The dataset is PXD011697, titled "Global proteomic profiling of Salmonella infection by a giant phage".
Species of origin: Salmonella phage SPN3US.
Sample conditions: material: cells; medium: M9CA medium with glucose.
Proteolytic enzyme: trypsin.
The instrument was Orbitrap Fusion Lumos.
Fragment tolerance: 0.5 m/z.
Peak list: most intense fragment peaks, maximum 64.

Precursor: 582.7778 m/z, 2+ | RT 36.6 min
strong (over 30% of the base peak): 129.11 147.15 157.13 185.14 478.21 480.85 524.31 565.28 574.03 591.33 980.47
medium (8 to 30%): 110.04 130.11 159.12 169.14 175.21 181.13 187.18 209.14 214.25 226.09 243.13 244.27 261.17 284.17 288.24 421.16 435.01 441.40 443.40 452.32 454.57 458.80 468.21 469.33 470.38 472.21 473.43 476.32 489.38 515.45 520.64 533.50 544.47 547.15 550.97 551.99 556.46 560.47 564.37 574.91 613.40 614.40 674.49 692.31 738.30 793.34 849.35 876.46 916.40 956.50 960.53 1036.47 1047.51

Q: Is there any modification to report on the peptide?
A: Yes: oxidation on M5 and carbamidomethylation on C8.

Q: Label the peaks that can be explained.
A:
- 129.11: y1-18
- 147.15: y1
- 157.13: a2
- 185.14: b2
- 243.13: y2-18
- 261.17: y2
- 421.16: y3
- 478.21: y4
- 574.03: parent-18^2
- 591.33: y5
- 738.30: y6
- 849.35: y7-17
- 876.46: a8
- 980.47: y8

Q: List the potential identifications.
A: AINQM(ox)LGC(cam)NK
Conf.: very strong, 99%
Close rivals: none found

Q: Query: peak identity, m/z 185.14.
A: Ion: b2. m/z: 185.14. Corresponds to the first 2 residues (AI), charge 1+.